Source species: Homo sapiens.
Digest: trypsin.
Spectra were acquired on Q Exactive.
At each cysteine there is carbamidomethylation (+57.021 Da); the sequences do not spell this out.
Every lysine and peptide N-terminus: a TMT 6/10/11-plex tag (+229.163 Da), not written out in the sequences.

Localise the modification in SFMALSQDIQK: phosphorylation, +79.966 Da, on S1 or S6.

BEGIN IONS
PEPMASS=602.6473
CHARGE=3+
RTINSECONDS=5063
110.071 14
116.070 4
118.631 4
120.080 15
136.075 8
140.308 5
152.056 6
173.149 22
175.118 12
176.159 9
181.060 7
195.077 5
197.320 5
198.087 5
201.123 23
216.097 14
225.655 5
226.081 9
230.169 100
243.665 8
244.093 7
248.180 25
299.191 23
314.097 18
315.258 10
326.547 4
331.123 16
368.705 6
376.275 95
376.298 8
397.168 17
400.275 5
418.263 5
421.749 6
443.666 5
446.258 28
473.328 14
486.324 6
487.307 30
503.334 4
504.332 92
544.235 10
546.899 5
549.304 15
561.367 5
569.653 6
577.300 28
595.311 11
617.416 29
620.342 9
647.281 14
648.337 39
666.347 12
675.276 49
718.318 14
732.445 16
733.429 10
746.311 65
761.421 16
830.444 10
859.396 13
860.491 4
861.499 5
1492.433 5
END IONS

For b1+ at 397.168, b3+ at 675.276 and b4+ at 746.311, S1 gives a match and placement on S6 gives none. The site is S1, that is, S(+79.97)FMALSQDIQK.

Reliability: 0.99
Annotated peaks: 120.080 imm F, 198.087 internal SQ-H2O, 201.123 internal LS, 216.097 internal SQ, 230.169 tag ion, 244.093 internal QD, 331.123 internal SQD, 376.275 y1+, 397.168 b1+, 421.749 y5-H2O++, 446.258 b2-H3PO4+, 486.324 y2-H2O+, 487.307 y2-NH3+, 504.332 y2+, 544.235 b2+, 577.300 b3-H3PO4+, 617.416 y3+, 647.281 a3+, 648.337 b4-H3PO4+, 675.276 b3+, 718.318 a4+, 732.445 y4+, 746.311 b4+, 761.421 b5-H3PO4+, 859.396 b5+